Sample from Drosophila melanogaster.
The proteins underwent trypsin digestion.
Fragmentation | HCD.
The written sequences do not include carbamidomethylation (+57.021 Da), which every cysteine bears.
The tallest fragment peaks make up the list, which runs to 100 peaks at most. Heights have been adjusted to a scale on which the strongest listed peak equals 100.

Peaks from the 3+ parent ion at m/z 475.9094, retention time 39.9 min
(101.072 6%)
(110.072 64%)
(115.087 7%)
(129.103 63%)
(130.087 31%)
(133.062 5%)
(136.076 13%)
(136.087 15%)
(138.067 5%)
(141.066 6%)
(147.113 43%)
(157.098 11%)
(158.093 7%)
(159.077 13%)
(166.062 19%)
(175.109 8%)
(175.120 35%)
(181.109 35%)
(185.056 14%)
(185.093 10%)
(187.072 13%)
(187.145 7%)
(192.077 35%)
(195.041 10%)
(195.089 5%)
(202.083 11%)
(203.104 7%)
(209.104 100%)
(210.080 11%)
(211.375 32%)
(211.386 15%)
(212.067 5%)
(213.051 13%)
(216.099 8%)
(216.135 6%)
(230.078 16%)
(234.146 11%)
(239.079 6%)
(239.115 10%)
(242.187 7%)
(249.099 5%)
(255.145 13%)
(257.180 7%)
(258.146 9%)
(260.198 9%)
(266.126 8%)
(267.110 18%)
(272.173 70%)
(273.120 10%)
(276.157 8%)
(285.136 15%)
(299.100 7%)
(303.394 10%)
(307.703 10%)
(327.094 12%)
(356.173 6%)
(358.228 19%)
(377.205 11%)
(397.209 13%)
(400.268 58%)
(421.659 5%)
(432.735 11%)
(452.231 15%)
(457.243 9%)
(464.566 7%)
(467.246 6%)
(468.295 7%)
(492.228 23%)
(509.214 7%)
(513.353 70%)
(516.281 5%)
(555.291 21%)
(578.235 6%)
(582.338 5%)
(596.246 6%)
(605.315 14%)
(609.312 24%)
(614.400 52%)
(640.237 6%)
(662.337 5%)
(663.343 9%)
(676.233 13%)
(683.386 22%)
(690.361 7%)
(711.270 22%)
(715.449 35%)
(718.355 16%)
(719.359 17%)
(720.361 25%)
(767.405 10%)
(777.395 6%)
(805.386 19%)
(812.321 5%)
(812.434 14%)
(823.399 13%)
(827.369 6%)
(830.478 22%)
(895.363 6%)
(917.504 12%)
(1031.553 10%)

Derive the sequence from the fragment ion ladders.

The precursor ion at m/z 475.9094 carries charge 3+, so its neutral mass is 1424.706 Da.

We read the y series from the C-terminus, starting from water plus a proton (19.018):
y1 175.120: +156.102 = R
y2 272.173: +97.053 = P
y3 400.268: +128.095 = K
y4 513.353: +113.085 = L/I
y5 614.400: +101.047 = T
y6 715.449: +101.049 = T
y7 830.478: +115.029 = D
y8 917.504: +87.026 = S
y9 1031.553: +114.049 = N
Interval from the last y ion to the full peptide (MH+): 394.16 = a gap that this step does not resolve

Here is the b series, read from the N-terminus and starting from a proton (1.007):
b2 209.104: +208.097 = a mass that would fit A + H
b3 266.126: +57.022 = G
b5 509.214: +243.088 = a mass that would fit D + Q, or E + N, or G + W
b6 596.246: +87.032 = S
b7 711.270: +115.024 = D
b8 812.321: +101.051 = T

Joining the ladders at b 266.126 and y 1031.553: 129.04 = E

What the steps support is {208.097}GENSDTTLKPR; they leave the rest open. Each L may be isoleucine.

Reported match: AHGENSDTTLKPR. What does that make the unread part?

AH accounts for the 208.097 gap (calc. 208.096).
Its calculated mass is 1424.701 Da, and the precursor gives 1424.706.

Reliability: 0.99
Fragment assignments: H immonium 110.072; y1-NH3 158.093; internal-GE-CO 159.077; internal-TT-CO 175.109; y1 175.120; a2 181.109; internal-TT-H2O 185.093; internal-GE 187.072; internal-HG 195.089; internal-NS 202.083; internal-TT 203.104; b2 209.104; internal-LK 242.187; y2-NH3 255.145; y4^2 257.180; b3 266.126; y2 272.173; y5^2 307.703; y6^2 358.228; y3 400.268; y12^3 452.231; b5 509.214; y4 513.353; y9^2 516.281; b6-H2O 578.235; b6 596.246; y11^2 609.312; y5 614.400; b7 711.270; y6 715.449; b8 812.321; y7 830.478; b9-H2O 895.363; y8 917.504; y9 1031.553